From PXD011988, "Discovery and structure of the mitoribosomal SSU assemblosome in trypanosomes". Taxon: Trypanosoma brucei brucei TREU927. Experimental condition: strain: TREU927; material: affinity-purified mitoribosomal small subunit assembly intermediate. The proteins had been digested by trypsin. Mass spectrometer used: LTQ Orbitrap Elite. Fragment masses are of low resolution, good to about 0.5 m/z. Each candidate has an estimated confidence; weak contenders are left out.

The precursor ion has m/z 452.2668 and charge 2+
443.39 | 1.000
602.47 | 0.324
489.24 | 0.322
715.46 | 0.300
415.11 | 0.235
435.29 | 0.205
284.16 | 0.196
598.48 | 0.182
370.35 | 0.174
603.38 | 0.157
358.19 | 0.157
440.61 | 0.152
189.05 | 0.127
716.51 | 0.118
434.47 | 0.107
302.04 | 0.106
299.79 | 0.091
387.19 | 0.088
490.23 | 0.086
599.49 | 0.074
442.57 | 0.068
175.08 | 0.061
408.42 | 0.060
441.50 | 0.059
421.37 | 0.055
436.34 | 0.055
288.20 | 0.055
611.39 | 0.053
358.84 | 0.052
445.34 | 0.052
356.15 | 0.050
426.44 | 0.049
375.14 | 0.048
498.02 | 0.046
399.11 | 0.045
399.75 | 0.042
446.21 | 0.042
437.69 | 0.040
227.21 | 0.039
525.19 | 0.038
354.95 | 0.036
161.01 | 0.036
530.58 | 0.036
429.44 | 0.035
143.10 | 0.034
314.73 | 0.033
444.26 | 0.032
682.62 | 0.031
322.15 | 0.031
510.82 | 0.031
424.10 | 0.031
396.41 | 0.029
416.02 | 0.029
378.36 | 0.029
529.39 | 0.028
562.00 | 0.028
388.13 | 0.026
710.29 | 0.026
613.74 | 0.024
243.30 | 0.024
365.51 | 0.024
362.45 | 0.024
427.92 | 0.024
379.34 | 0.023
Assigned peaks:
161.01 a2
175.08 y1
189.05 b2
284.16 b3-H2O
288.20 y2
302.04 b3
358.19 y3-NH3 or y6 2+
375.14 y3
387.19 a4
415.11 b4
416.02 b4 M+1
443.39 prec-H2O 2+
489.24 y4
490.23 y4 M+1
529.39 b5
602.47 y5
603.38 y5 M+1
715.46 y6
716.51 y6 M+1
Putative IDs:
* STLINSLR, probability 99%
Mods: none | Monoisotopic mass: 902.5185 Da | Mass error: +0.6 ppm | Explained intensity: 59% | Backbone bonds with an ion: 6 of 7 | From protein: GTP-binding protein, putative (Tb09.211.0810, Q38E75) | Position in protein: 177-184 | Observed mass: 902.519 Da